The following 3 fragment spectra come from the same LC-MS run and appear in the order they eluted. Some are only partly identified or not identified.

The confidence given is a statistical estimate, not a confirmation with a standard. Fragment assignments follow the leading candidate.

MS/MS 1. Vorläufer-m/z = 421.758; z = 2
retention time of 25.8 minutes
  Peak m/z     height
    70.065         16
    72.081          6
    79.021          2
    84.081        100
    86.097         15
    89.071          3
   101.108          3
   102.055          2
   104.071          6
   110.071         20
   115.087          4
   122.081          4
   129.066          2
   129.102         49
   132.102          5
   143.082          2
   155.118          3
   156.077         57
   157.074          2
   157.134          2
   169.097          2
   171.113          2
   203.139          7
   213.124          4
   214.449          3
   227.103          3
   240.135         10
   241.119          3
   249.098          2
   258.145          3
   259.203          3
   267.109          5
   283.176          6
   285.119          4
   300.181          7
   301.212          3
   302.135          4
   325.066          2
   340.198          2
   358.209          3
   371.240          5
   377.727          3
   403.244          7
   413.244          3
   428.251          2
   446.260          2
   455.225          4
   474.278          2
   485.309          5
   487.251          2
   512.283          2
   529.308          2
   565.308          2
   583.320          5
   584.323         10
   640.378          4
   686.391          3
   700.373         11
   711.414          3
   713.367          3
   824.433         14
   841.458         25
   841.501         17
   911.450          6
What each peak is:
| m/z | ion |
|---|---|
| 84.081 | K-NH3 immonium |
| 70.065 | P immonium |
| 86.097 | L/I immonium |
| 240.135 | b3-NH3 |
| 203.139 | y2 |
| 485.309 | y5 |
| 132.102 | y1 |
| 640.378 | b7 |
| 711.414 | b8 |
| 358.209 | b4 |
| 101.108 | a1 |
| 413.244 | p-NH3++ |
| 340.198 | b4-H2O |
| 169.097 | b2-NH3 |
| 512.283 | b6 |
What it could be: {"KGATPGKAL": "80%"}

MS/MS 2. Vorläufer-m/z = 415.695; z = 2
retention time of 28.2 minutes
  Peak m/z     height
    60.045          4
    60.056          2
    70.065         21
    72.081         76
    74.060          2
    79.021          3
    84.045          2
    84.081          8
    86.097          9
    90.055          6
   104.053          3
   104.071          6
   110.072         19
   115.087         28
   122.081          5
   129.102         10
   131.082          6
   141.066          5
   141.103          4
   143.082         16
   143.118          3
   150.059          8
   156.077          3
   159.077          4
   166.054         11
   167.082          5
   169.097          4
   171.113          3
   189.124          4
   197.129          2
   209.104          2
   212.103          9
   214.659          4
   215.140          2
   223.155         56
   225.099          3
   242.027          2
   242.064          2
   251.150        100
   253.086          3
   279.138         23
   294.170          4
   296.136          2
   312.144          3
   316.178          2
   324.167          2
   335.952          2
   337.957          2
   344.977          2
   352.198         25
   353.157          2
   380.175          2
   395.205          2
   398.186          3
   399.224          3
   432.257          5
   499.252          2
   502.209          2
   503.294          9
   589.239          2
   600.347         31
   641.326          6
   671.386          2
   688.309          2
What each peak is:
| m/z | ion |
|---|---|
| 72.081 | V immonium |
| 115.087 | a2 |
| 110.072 | H immonium |
| 143.082 | b2 |
| 150.059 | y1 |
| 60.045 | S immonium |
| 104.053 | M immonium |
| 589.239 | y6 |
| 502.209 | y5 |
| 324.167 | internal-VSH |
| 395.205 | internal-AVSH |
| 380.175 | y8++ |
| 296.136 | internal-SHA |
| 688.309 | y7 |
| 353.157 | internal-SHAG |
What it could be: {"AAVSHAGSM": "80%"}

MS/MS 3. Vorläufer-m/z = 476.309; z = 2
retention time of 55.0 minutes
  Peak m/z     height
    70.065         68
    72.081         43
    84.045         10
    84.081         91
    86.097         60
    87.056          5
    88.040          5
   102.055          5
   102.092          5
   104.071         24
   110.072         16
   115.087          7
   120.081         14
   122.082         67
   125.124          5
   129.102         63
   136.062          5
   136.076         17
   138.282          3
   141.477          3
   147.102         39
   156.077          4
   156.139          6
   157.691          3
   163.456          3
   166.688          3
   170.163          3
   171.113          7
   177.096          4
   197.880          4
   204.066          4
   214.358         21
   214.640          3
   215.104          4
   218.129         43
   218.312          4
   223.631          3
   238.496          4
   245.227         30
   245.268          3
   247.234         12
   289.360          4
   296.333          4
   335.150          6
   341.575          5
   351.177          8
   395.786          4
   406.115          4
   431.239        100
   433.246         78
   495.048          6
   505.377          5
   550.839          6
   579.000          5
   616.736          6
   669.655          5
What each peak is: none made
What it could be: not identified

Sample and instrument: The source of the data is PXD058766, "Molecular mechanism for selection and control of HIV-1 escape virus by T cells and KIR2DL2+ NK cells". The study's record names Homo sapiens and Human immunodeficiency virus 1. HLA class I-peptide complexes immunoprecipitated with W6/32 from infected cells, acid-eluted, RP-HPLC pre-fractionated into odd/even pools; nanoLC C18 60 min gradient, Q Exactive HF-X DDA, HCD. Enzyme field: none; sample not digested.